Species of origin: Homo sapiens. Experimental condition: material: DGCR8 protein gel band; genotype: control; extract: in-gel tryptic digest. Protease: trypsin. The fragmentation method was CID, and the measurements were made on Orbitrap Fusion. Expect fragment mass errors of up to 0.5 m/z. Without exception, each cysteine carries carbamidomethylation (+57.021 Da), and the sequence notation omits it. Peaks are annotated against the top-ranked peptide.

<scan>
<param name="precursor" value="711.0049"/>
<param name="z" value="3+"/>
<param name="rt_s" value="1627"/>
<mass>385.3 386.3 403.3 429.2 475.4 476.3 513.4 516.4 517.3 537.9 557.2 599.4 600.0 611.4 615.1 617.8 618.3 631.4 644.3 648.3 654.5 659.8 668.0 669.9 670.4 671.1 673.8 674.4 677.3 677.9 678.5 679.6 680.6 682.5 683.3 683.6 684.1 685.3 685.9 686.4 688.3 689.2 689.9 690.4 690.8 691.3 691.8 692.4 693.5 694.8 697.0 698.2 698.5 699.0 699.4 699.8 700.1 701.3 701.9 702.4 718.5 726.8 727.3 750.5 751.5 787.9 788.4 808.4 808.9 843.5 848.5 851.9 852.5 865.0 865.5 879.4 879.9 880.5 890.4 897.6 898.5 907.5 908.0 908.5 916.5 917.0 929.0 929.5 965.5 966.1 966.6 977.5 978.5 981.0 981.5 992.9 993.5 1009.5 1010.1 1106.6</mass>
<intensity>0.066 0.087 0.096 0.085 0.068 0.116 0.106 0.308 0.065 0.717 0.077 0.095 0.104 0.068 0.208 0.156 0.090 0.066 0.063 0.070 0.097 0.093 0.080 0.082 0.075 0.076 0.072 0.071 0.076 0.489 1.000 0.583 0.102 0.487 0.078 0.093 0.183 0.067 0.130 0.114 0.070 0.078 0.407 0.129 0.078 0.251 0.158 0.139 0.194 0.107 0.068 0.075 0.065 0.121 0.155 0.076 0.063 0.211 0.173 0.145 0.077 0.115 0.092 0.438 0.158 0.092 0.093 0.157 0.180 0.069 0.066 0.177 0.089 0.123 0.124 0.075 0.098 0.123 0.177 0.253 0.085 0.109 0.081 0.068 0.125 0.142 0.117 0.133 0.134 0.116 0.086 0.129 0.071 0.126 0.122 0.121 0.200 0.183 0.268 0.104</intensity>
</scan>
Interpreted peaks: y3 403.3; y4 516.4; y6 750.5; y7 897.6; y8++ 513.4; y12++ 787.9; y13++ 851.9; y14++ 916.5; y15++ 981.0; y16++ 1009.5; b4 429.2; b5 557.2; b7 848.5; b8 977.5; b9 1106.6; b10++ 617.8; b11++ 691.3; b13++ 808.4; b14++ 865.0; b15++ 929.0; y3-H2O 385.3; b11-H2O++ 682.5; y4 iso1 517.3; y6 iso1 751.5; y7 iso1 898.5; b8 iso1 978.5
Proposed sequence: LGEEQKYEEQM[Oxidation]AYLQQK (99%)
PTMs: oxidation on M11 | Molecular formula: C92H143N23O33S | Theoretical neutral mass: 2129.9939 Da | Matched intensity: 28% | Backbone bonds with an ion: 13 of 16 | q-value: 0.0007 | Organism: Homo sapiens | Observed mass: 2129.993 Da | Stretches of unproven order: K6-Y7, A12-Y13, Q16-K17